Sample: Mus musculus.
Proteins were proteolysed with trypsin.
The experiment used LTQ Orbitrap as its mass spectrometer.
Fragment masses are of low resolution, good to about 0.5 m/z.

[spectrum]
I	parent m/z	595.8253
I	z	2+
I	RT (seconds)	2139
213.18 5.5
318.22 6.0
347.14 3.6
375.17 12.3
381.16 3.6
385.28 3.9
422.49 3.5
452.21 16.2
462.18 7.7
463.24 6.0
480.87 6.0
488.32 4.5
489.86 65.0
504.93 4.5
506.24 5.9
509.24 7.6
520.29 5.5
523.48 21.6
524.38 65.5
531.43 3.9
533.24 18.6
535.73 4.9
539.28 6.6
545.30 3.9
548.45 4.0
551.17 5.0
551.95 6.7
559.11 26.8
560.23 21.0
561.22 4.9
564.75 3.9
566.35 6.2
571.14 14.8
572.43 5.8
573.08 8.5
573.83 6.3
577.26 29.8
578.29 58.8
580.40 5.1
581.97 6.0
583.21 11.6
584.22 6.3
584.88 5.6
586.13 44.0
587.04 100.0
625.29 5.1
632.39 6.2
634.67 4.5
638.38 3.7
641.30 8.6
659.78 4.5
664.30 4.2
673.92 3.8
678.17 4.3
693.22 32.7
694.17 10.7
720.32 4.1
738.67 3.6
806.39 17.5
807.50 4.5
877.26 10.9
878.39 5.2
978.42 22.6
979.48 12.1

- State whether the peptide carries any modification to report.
  Yes, record carbamidomethylation on C6 and a heavy SILAC label on R11.

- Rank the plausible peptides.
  {"LVTALC[Carbamidomethyl]ASGHR[Label:13C(6)]": "firm, 99%"}

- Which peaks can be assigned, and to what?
    213.18 b2+
  318.22 y2+
  347.14 y6++
  375.17 y3+
  385.28 b4+
  462.18 y4+
  489.86 y9++
  533.24 y5+
  587.04 precursor-H2O++
  641.30 b6-NH3+
  693.22 y6+
  694.17 y6+ 13C
  806.39 y7+
  807.50 y7+ 13C
  877.26 y8+
  878.39 y8+ 13C
  978.42 y9+
  979.48 y9+ 13C

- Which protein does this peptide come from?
  Thymidylate kinase (Dtymk, P97930), residues 26 to 36.

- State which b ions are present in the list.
  b2 and b4.

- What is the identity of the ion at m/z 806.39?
  m/z 806.39 represents y7+, namely the last 7 residues (LCASGHR), charge 1+.

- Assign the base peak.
  m/z 587.04 is due to precursor-H2O++, that is, the whole peptide after loss of water.